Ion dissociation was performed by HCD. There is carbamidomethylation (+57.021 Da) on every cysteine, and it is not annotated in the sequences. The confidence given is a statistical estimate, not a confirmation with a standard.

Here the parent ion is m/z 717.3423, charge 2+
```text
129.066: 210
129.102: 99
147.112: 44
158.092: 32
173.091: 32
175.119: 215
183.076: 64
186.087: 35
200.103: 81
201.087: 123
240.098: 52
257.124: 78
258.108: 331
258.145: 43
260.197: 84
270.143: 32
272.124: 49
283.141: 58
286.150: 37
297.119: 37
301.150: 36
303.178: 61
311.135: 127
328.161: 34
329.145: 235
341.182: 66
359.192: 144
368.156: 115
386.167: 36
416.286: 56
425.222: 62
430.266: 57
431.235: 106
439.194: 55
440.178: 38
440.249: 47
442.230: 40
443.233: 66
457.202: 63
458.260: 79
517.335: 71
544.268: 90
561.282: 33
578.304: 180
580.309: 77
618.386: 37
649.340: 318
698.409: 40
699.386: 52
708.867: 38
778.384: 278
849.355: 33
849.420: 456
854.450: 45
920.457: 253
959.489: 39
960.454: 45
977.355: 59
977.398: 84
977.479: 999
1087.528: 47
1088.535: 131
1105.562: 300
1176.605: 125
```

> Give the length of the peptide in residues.
The peptide is 14 residues long.

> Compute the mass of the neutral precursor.
M = (m/z − 1.00728) × 2 = 1432.670 Da.

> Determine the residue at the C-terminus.
Arginine, i.e. R.

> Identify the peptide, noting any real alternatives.
GAEAQGAAEAFQQR
Posterior probability: 99%
Next best: none close

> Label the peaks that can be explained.
b2 = 129.066, y1-NH3 = 158.092, internal AE-CO = 173.091, y1 = 175.119, internal AE-H2O = 183.076, internal QG = 186.087, internal AQ = 200.103, internal AE = 201.087, b3-H2O = 240.098, internal QQ = 257.124, b3 = 258.108, internal AEA = 272.124, y2-NH3 = 286.150, a4 = 301.150, y2 = 303.178, b4-H2O = 311.135, internal AQGA = 328.161, b4 = 329.145, internal EAQG = 386.167, y3 = 431.235, b5-H2O = 439.194, b5-NH3 = 440.178, b5 = 457.202, y10-H2O^2 = 544.268, y4-NH3 = 561.282, y4 = 578.304, y5 = 649.340, y6 = 778.384, y7 = 849.420, y8 = 920.457, y9-NH3 = 960.454, y9 = 977.479, y10-H2O = 1087.528